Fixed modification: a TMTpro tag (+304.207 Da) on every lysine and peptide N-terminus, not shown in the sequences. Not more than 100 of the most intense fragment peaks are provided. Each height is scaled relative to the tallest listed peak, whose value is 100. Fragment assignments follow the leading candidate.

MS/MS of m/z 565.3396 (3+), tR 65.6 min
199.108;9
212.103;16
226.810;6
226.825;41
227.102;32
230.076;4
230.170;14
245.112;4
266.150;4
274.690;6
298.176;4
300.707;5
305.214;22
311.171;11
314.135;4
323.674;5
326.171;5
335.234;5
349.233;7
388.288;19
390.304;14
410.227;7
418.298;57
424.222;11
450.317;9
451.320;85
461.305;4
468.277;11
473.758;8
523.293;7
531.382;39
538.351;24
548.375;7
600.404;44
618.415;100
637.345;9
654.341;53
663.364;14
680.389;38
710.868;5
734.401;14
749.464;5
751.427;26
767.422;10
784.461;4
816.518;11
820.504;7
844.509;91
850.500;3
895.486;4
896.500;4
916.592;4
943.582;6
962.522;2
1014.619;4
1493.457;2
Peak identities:
mz,ion
451.320,y1 +K
680.389,y3 +ND
751.427,y4 +A
850.500,y5 +V
418.298,b1 +L
531.382,b2 +L
618.415,b3 +S
844.509,b5 +PE
943.582,b6 +V
1014.619,b7 +A
663.364,y3-NH3
734.401,y4-NH3
600.404,b3-H2O
390.304,a1
816.518,a5
199.108,int PE-CO
227.102,int PE
230.076,int ND
298.176,int LSP
314.135,int SPE
326.171,int PEV
305.214,whole tag
What it could be:
1. LLSPEVANDK | 98%
Modifications: only the fixed ones; Formula: C63[13C]14H130N14[15N]4O23; Theoretical neutral mass: 1692.9907 Da; Precursor neutral mass: 1692.997 Da; Order not shown by the fragments: P4-E5, N8-D9

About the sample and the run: Digestion: trypsin. Tandem mass spectra were obtained on Orbitrap Fusion Lumos.